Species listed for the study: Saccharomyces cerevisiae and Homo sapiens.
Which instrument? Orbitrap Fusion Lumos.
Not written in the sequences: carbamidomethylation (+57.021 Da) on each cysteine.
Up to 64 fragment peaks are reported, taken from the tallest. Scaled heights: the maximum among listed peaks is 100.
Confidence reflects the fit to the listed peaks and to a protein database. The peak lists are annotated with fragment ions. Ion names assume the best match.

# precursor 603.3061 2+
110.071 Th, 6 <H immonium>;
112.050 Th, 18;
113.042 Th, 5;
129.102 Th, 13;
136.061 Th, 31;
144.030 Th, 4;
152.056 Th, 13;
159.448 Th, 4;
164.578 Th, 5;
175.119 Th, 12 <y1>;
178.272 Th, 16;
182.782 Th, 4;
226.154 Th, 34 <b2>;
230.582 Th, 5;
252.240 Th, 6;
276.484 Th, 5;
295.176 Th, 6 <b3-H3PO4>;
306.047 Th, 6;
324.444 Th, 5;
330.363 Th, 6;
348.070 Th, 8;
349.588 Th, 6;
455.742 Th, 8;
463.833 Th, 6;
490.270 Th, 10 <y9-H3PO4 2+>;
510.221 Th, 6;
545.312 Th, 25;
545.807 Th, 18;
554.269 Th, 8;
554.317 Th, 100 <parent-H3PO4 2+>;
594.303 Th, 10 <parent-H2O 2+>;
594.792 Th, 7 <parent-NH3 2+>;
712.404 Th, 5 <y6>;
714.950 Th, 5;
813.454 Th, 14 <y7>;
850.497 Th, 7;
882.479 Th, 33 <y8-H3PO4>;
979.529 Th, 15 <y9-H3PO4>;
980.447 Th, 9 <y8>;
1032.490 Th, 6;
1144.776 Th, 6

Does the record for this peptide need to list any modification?
Yes, the peptide carries phosphorylation on S3.

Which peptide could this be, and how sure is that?
KPS[Phospho]TSTHLVR
Confidence: 98%
Other candidates: nothing close

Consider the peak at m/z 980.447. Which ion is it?
At m/z 980.447: y8, corresponding to the last 8 residues (STSTHLVR), charge 1+.

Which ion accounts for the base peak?
You are looking at parent-H3PO4 2+ at m/z 554.317, which corresponds to the whole peptide after loss of phosphoric acid.

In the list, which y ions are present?
y1, y6, y7 and y8.

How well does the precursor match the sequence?
Computed m/z 603.3055, giving +0.9 ppm error.